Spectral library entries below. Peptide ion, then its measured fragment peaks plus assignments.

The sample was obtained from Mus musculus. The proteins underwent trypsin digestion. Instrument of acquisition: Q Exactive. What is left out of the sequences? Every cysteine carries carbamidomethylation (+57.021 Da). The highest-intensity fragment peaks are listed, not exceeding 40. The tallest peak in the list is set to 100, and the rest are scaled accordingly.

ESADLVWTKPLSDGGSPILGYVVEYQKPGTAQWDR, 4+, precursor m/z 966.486
3347.690 (I=11) "y30"
3248.620 (I=29) "y29"
3062.546 (I=9) "y28"
2961.482 (I=31) "y27"
2943.482 (I=7) "y27-H2O"
2833.388 (I=80) "y26"
2736.358 (I=7) "y25"
2623.272 (I=18) "y24"
2536.244 (I=7) "y23"
2421.214 (I=16) "y22"
2220.138 (I=71) "y19"
2123.081 (I=9) "y18"
2010.000 (I=48) "y17"
1896.925 (I=48) "y16"
1839.897 (I=12) "y15"
1676.836 (I=15) "y14"
1577.767 (I=24) "y13"
1478.699 (I=21) "y12"
1349.654 (I=26) "y11"
1186.592 (I=13) "y10"
1058.532 (I=26) "y9"
1029.495 (I=10)
930.439 (I=100) "y8"
615.295 (I=8) "b6"
597.284 (I=10) "b6-H2O"
516.229 (I=10) "b5"
498.217 (I=18) "b5-H2O"
488.233 (I=7) "a5"
470.223 (I=7) "internal PLSDG"
403.145 (I=10) "b4"
385.133 (I=27) "b4-H2O"
274.102 (I=7) "internal SAD"
270.107 (I=6) "b3-H2O"
230.149 (I=10) "internal TK"
229.117 (I=7) "internal DL"
211.143 (I=12) "internal PL"
183.148 (I=18) "internal PL-CO"
175.118 (I=11) "y1"
136.075 (I=9) "Y immonium"
129.102 (I=27)
Confidence: very strong, 99%